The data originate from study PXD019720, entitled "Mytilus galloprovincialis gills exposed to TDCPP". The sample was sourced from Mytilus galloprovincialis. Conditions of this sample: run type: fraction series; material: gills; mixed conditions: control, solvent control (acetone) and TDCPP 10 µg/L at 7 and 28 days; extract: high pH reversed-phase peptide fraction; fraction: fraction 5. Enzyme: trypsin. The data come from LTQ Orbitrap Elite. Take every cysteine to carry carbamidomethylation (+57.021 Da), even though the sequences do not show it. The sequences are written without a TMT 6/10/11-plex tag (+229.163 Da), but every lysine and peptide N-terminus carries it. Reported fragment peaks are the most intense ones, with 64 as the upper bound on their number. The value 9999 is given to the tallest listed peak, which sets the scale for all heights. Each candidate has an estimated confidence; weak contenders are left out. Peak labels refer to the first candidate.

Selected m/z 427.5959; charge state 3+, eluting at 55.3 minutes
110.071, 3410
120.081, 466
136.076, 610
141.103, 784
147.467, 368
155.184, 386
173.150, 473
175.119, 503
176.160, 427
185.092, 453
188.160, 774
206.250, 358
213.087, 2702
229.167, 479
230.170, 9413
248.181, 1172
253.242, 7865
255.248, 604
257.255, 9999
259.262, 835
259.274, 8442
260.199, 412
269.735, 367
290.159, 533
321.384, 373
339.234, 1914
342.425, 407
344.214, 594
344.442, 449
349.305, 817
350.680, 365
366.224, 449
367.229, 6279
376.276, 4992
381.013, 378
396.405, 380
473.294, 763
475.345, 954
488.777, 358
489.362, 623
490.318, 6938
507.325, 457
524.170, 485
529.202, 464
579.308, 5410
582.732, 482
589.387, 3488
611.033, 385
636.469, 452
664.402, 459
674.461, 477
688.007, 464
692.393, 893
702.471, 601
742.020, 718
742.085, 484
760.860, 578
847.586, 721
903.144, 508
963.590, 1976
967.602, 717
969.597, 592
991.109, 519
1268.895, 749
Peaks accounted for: 376.276 -> y1 +K; 490.318 -> y2 +N; 589.387 -> y3 +V; 702.471 -> y4 +I; 367.229 -> b1 +H; 579.308 -> b3 +PD; 290.159 -> b3²⁺; 692.393 -> b4 +I; 473.294 -> y2-NH3; 339.234 -> a1; 664.402 -> a4; 110.071 -> imm. H; 230.170 -> cleaved tag
Leading candidate: HPDIVNK
Assignment confidence: 95%
Calculated monoisotopic mass: 1279.7654 Da
Precursor mass error: +0.4 ppm
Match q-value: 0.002
From protein: Valacyclovir hydrolase (MGAL_10B057129, A0A8B6FH65)
Position in protein: 195-201
Observed mass: 1279.766 Da
Order not shown by the fragments: P2-D3